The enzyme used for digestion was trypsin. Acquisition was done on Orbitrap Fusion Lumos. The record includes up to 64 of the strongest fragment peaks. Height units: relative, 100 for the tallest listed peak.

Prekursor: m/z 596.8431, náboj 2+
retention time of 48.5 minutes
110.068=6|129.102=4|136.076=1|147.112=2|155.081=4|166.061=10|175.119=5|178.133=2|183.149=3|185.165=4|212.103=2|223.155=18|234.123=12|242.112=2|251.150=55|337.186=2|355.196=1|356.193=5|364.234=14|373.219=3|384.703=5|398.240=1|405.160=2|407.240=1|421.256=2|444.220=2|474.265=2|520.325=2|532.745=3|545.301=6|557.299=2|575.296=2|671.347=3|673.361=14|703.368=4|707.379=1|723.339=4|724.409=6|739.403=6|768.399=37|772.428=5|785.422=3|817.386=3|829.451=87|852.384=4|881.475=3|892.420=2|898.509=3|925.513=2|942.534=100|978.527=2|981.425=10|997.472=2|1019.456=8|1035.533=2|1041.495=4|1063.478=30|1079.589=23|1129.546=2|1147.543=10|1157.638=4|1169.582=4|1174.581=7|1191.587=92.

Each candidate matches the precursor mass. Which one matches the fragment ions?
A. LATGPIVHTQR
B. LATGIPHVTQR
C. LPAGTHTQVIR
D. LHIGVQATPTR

D, sequence LHIGVQATPTR. The b and y ions that match come to 2 for A, 2 for B, 2 for C and 14 for D.

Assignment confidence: confident, 99%
Fragment matches: 942.534 y(9), 829.451 y(8), 251.150 b(2), 1079.589 y(10), 223.155 a(2), 673.361 y(6), 364.234 b(3), 545.301 y(5), 110.068 immonium H, 356.193 y(3)-NH3, 772.428 y(7), 175.119 y(1), 373.219 y(3), 421.256 b(4), 520.325 b(5), 474.265 y(4), 337.186 y(6) 2+, 925.513 y(9)-NH3, 398.240 int. IGVQ, 407.240 int. HIGV